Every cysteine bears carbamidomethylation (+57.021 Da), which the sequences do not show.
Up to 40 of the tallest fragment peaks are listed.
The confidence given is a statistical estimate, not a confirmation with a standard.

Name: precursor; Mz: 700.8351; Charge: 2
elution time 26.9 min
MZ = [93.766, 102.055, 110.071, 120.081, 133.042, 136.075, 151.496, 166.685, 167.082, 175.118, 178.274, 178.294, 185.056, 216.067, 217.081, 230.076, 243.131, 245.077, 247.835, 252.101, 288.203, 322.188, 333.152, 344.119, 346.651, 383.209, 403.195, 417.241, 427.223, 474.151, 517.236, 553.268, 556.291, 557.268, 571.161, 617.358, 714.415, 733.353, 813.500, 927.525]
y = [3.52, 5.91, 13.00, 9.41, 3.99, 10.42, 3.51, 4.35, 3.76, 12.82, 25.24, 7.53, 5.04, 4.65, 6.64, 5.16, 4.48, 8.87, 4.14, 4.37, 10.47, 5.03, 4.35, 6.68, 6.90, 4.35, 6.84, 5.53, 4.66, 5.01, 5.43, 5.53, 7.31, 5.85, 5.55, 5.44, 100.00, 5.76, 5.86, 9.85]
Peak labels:
immonium E	102.055
y1	175.118
a2	217.081
int ND	230.076
b2	245.077
y2	288.203
int NDN	344.119
y3	417.241
b4	474.151
b5-NH3	571.161
y5	617.358
y6	714.415
y8	927.525
Best hit: DENDNVPSIEIR
Probability correct: 0.99
Modifications: none
Mass error: -1.6 ppm
Intensity explained: 52%
Cleavages seen: 7 of 11
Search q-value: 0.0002
Organism: Homo sapiens
Precursor neutral mass: 1399.656 Da

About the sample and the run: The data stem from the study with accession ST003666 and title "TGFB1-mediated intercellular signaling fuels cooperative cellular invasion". The sample was prepared from Homo sapiens. The study asks how leader and follower cell subpopulations, isolated from a collectively invading cancer cell population by image-guided selection (SaGA), communicate during cooperative invasion. Conditioned media from the two subpopulations were compared by label-free proteomics to define differences in their secreted proteins. The sample: material: conditioned medium; strain: leader subpopulation. The proteins had been digested by trypsin. Precursors were fragmented using HCD; instrument: Thermo Orbitrap Fusion Lumos Tribrid.